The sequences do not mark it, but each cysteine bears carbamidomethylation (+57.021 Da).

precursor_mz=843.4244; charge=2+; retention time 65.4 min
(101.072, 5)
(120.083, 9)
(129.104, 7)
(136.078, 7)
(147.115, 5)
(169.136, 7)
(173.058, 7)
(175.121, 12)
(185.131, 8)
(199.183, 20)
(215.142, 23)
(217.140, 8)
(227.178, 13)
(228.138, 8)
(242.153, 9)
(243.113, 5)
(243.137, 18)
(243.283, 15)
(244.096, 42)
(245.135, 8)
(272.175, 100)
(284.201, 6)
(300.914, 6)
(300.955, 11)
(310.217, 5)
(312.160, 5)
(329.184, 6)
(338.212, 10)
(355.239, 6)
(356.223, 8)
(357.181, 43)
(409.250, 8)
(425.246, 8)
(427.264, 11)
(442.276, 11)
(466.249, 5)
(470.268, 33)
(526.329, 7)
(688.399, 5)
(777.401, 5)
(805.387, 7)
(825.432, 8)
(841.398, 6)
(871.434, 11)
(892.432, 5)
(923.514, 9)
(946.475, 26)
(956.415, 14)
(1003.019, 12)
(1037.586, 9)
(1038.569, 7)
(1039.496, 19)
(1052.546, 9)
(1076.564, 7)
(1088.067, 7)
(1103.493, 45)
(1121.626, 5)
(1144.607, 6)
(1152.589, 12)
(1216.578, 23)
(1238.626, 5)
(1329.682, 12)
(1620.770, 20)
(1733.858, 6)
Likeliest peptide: DGALLIFDEVM[Oxidation]SGFR
Match probability: 99%
Competing matches: none found
Modifications: oxidation on M11; Calculated monoisotopic mass: 1684.8131 Da; Precursor mass error: +12.6 ppm; Matched intensity: 35%; Observed mass: 1684.834 Da
Interpreted peaks: F immonium at 120.08, b2 at 173.06, y1 at 175.12, internal GAL at 242.15, b3 at 244.10, a4 at 329.18, internal GALL at 355.24, b4 at 357.18, y4 at 466.25, b5 at 470.27, y14-NH3^2 at 777.40, y7 at 841.40, y8-CH4SO at 892.43, y9-CH4SO at 1039.50, y9 at 1103.49, y10-CH4SO at 1152.59, y10 at 1216.58

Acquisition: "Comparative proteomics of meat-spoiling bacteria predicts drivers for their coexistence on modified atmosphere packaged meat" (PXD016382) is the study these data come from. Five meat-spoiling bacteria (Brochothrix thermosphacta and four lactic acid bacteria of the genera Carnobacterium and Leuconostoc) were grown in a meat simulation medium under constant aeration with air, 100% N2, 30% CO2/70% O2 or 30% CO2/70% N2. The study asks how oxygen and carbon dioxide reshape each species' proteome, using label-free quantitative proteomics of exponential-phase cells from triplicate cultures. The sample: material: bacterial cells; medium: meat simulation medium; time: exponential growth phase. Proteins were subjected to digestion with trypsin. Instrument: Q Exactive HF-X; fragmentation: HCD.